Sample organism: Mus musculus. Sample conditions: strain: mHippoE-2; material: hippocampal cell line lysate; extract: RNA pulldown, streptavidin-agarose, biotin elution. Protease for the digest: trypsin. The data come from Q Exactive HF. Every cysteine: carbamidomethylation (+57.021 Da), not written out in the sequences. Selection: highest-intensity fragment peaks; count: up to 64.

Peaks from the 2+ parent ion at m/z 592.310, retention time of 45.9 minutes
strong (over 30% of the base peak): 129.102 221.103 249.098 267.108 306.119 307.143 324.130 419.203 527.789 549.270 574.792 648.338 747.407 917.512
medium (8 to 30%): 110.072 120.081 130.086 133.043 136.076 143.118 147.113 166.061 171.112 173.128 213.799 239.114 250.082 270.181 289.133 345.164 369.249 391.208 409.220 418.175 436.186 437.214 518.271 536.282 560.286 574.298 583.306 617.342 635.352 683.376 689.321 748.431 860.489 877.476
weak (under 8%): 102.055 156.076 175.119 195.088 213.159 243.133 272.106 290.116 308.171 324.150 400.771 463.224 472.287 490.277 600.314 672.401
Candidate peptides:
#1 EHGIVVLECK - firm
PTMs: only the fixed ones
Molecular formula: C51H86N14O16S
Calculated monoisotopic mass: 1182.6067 Da
Share of listed intensity explained: 77%
Cleavages seen: 9 of 9
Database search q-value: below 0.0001
Species: Mus musculus
Order not fixed by the main ion series: none
Ions assigned: a1 (102.055), imm H (110.072), y1-H2O (129.102), y1-NH3 (130.086), imm C(cam) (133.043), int GI-CO (143.118), y1 (147.113), int GI (171.112), int HG (195.088), int IV (213.159), a2 (239.114), int LE (243.133), b2-H2O (249.098), b2 (267.108), int GIV (270.181), y2-H2O (289.133), y2-NH3 (290.116), b3-H2O (306.119), y2 (307.143), int HGI (308.171), b3 (324.130), int GIVV (369.249), a4 (409.220), y3-H2O (418.175), b4-H2O (419.203), y3 (436.186), b4 (437.214), b5-H2O (518.271), y9(2+) (527.789), b5 (536.282), y4 (549.270), precursor-H2O(2+) (583.306), b6-H2O (617.342), b6 (635.352), y5 (648.338), y6 (747.407), b7 (748.431), y7 (860.489), b8 (877.476), y8 (917.512)